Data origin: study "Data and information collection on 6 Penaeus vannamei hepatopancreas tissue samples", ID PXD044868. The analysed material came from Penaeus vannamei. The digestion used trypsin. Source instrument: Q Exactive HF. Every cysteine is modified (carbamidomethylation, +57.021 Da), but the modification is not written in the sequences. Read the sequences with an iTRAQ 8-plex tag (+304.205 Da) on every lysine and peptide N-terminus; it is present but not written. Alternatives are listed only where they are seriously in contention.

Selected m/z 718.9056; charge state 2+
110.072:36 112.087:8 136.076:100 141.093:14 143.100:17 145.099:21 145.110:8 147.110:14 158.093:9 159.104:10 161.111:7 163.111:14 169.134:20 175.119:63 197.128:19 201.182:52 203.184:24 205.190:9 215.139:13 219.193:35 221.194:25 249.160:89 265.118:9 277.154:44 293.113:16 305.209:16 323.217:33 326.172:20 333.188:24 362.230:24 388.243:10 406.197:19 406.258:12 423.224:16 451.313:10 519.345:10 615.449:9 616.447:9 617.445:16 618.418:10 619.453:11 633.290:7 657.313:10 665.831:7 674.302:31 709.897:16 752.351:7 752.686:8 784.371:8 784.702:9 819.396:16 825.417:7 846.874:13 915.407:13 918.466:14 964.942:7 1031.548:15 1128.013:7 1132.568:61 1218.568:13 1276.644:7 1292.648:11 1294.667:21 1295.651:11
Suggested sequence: TLVSVGQDASR, near certain
PTMs: only the fixed ones; Chemical formula: C53[13C]7H105N18[15N]O21; Explained intensity: 16%; Bonds covered: 6 of 10; Source protein: Putative ribosome-binding protein 1 isoform X4 (C7M84_002150, A0A3R7N799); Location: 231-241; Organism: Penaeus vannamei; Residues the ladder does not order: S4-V5, G6-D8, A9-S10
Peaks accounted for: 175.12 y(1) | 333.19 y(3) | 633.29 y(6) | 819.40 y(8) | 918.47 y(9) | 1031.55 y(10) | 406.26 b(1) | 519.35 b(2) | 618.42 b(3) | 158.09 y(1)-NH3 | 709.90 p-H2O^2 | 112.09 imm. R-NH3